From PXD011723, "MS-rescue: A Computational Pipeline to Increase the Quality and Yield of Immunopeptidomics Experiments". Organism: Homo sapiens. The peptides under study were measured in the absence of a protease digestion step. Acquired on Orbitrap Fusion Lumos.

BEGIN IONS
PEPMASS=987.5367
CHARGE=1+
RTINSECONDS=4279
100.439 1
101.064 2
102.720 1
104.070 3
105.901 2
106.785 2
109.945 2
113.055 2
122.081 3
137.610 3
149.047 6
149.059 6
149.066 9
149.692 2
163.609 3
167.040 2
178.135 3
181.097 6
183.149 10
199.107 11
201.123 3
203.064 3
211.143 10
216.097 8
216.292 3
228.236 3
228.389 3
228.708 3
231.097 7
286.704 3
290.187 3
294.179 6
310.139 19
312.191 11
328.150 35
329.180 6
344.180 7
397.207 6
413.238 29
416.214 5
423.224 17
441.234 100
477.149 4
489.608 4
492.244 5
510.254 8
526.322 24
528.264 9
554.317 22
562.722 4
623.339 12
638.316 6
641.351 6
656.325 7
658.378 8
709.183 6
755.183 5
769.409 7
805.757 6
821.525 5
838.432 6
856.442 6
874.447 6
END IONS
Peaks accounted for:
* 874.447 = y8
* 211.143 = b2
* 312.191 = b3
* 441.234 = b4
* 554.317 = b5
* 641.351 = b6
* 769.409 = b7
* 856.442 = b8
* 201.123 = y2-H2O
* 329.180 = y3-H2O
* 416.214 = y4-H2O
* 423.224 = b4-H2O
* 623.339 = b6-H2O
* 838.432 = b8-H2O
* 183.149 = a2
* 413.238 = a4
* 526.322 = a5
* 181.097 = internal PT-H2O
* 199.107 = internal PT
* 216.097 = internal SQ
* 231.097 = internal TE
* 310.139 = internal PTE-H2O
* 328.150 = internal PTE
* 344.180 = internal TEI
* 528.264 = internal PTEIS
* 656.325 = internal PTEISQ
Top candidate: LPTEISQSL
Confidence in the match: 99%
PTMs: none
Calculated monoisotopic mass: 986.5284 Da
Error: +1.0 ppm
Intensity explained: 73%
Protein's organism: Homo sapiens
Measured neutral mass: 986.529 Da